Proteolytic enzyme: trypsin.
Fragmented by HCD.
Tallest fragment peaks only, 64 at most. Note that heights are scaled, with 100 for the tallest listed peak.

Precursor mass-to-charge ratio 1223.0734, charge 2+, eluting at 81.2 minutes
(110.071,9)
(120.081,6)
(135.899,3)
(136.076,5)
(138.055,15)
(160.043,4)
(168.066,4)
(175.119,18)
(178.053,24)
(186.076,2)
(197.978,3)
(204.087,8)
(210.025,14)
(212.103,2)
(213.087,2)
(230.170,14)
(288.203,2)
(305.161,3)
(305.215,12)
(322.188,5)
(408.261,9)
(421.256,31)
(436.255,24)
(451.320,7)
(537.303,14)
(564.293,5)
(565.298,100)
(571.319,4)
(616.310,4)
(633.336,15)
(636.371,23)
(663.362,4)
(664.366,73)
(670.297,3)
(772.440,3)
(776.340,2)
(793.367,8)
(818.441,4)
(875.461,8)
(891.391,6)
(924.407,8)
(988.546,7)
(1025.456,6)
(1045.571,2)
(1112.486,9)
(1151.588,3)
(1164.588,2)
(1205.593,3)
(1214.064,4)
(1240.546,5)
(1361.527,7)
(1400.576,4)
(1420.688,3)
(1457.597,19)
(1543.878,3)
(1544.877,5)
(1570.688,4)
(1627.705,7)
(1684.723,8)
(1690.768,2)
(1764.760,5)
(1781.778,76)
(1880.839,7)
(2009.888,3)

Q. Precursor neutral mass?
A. The value is 2444.132 Da, the product of (m/z − 1.00728) and 2.

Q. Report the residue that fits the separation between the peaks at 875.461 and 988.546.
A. Gap of 113.085 observed, consistent with residue mass 113.084 for leucine or isoleucine (L/I).

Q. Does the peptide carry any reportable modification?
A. Yes, it carries a TMTpro tag on the N-terminus, carbamidomethylation on C9 and carbamidomethylation on C14.

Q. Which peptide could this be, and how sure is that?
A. (tmtpro)-MEVPGGIGC(cam)QSTMC(cam)PDVFR (confidence 99%)

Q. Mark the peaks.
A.
175.119  y1 +R
322.188  y2 +F
421.256  y3 +V
633.336  y5 +PD
793.367  y6 +C(cam)
924.407  y7 +M
1025.456  y8 +T
1112.486  y9 +S
1240.546  y10 +Q
1400.576  y11 +C(cam)
1457.597  y12 +G
1570.688  y13 +I
1627.705  y14 +G
1684.723  y15 +G
1781.778  y16 +P
891.391  y16++
1880.839  y17 +V
2009.888  y18 +E
436.255  b1 +(tmtpro)-M
565.298  b2 +E
664.366  b3 +V
818.441  b5 +PG
875.461  b6 +G
988.546  b7 +I
1045.571  b8 +G
1205.593  b9 +C(cam)
1420.688  b11 +QS
305.161  y2-NH3
616.310  y5-NH3
776.340  y6-NH3
1764.760  y16-NH3
408.261  a1
537.303  a2
636.371  a3
1214.064  p-H2O++
212.103  internal PGG
213.087  internal PD
120.081  immonium F
305.215  cleaved tag

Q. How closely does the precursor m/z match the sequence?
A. The m/z should be 1223.0713 in theory, so the error is +1.7 ppm.

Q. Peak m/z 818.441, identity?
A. m/z 818.441 is identified as b5, representing the first 5 residues (MEVPG), charge 1+.

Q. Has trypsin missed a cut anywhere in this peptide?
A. There are none.